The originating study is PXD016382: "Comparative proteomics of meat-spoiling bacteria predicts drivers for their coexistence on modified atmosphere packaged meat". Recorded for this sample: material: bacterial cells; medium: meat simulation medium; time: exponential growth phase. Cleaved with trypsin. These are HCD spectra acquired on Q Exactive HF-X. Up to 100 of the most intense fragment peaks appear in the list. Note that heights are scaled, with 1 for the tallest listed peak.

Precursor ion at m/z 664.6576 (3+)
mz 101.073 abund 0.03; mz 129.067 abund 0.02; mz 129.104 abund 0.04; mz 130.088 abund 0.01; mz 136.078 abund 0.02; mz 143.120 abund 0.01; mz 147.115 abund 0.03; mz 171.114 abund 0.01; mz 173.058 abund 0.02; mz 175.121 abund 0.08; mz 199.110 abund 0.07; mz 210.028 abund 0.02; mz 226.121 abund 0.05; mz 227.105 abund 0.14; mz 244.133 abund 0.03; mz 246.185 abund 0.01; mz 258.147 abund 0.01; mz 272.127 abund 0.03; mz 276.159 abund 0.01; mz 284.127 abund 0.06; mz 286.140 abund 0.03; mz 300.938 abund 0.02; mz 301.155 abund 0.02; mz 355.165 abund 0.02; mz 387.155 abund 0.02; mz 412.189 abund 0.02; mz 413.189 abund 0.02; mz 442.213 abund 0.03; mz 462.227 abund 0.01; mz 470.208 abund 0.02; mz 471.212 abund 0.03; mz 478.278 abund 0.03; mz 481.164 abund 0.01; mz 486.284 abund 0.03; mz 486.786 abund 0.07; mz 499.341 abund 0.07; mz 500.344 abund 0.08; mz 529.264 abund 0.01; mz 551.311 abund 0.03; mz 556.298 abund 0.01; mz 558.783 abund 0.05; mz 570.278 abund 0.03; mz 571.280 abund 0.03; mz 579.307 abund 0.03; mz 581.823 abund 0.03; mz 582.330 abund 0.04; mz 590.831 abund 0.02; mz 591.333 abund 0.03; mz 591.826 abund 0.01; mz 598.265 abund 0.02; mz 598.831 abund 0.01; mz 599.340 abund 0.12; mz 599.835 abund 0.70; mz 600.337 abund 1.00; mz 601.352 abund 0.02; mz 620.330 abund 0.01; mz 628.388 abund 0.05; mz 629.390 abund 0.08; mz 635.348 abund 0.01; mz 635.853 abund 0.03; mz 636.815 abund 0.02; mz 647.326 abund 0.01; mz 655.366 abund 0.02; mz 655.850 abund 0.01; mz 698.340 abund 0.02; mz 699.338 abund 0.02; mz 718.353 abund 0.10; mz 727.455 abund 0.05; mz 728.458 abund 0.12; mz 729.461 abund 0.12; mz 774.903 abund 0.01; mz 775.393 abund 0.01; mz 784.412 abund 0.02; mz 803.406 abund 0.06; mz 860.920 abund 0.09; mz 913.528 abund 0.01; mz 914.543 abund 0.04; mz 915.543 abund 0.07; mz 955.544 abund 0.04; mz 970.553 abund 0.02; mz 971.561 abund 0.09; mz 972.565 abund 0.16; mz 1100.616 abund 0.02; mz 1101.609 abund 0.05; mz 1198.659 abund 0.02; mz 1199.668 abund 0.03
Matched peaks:
| m/z | ion |
|---|---|
| 147.12 | y1 |
| 246.19 | y2 |
| 955.54 | y9 |
| 478.28 | y9++ |
| 579.31 | y11++ |
| 636.82 | y12++ |
| 718.35 | y13++ |
| 774.90 | y14++ |
| 803.41 | y15++ |
| 860.92 | y16++ |
| 173.06 | b2 |
| 272.13 | b3 |
| 387.16 | b4 |
| 129.10 | y1-H2O |
| 130.09 | y1-NH3 |
| 244.13 | a3 |
| 136.08 | imm(Y) |
Suggested sequence: N[Deamidated]GVDGIYDSDPNKNANAVK, highly likely
Mods: deamidation on N1 | Chemical formula: C83H130N24O33 | Precursor error: +13.9 ppm | Backbone bonds with an ion: 10 of 18 | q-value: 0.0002 | Residues the ladder does not order: N1-G2, S9-D10, P11-A17